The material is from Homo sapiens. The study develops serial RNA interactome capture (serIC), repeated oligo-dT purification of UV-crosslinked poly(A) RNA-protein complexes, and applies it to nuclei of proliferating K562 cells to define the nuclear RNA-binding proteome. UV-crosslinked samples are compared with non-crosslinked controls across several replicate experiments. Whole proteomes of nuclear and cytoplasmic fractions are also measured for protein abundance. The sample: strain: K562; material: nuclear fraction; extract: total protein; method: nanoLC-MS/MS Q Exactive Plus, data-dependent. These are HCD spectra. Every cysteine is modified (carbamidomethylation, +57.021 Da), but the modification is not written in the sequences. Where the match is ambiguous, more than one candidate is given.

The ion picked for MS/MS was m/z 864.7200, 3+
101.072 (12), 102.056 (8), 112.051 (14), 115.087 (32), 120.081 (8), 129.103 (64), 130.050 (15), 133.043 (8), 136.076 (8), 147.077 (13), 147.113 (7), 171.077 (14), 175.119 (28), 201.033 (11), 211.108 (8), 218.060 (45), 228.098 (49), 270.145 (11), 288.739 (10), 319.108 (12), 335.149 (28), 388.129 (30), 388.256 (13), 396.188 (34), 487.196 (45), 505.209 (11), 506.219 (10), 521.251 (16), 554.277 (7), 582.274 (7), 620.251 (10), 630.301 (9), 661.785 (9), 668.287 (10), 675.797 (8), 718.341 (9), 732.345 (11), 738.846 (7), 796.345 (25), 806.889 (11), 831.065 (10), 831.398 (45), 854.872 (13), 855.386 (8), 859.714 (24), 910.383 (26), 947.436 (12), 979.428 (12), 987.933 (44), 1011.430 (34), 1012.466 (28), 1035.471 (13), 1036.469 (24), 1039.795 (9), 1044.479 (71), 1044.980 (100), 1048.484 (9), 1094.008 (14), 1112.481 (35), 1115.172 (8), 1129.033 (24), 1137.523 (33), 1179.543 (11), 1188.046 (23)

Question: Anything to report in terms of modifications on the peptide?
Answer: Yes, modified as follows: oxidation on M19.

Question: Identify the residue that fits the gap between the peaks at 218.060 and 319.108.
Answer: A gap of 101.048 fits threonine (T), residue mass 101.048.

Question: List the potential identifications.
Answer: GCTSVICSDKTGTLTTNQM[+15.9949]SVCR
Match confidence: very strong, 99%

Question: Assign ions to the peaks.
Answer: 1044.980 [y18++ M+1], 1044.479 [y18++], 487.196 [b5-H2O], 218.060 [b2], 987.933 [y17++], 1112.481 [y9], 1011.430 [y8], 1137.523 [y20++], 388.129 [b4-H2O], 335.149 [y2], 175.119 [y1], 910.383 [y7], 796.345 [y6], 1036.469 [b19++], 1129.033 [y20-NH3++], 1188.046 [y21++], 521.251 [y4], 1094.008 [y19++], 1035.471 [y18-H2O++], 979.428 [y17-NH3++], 101.072 [immonium Q], 319.108 [b3], 947.436 [y8-CH4SO], 505.209 [b5], 806.889 [y14++], 732.345 [y6-CH4SO], 1179.543 [y21-NH3++], 506.219 [y8++], 668.287 [y5], 1048.484 [y9-CH4SO], 675.797 [b13-NH3++], 855.386 [y15-H2O++], 133.043 [immonium C(cam)]

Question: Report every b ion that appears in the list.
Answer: b2, b3, b5 and b19.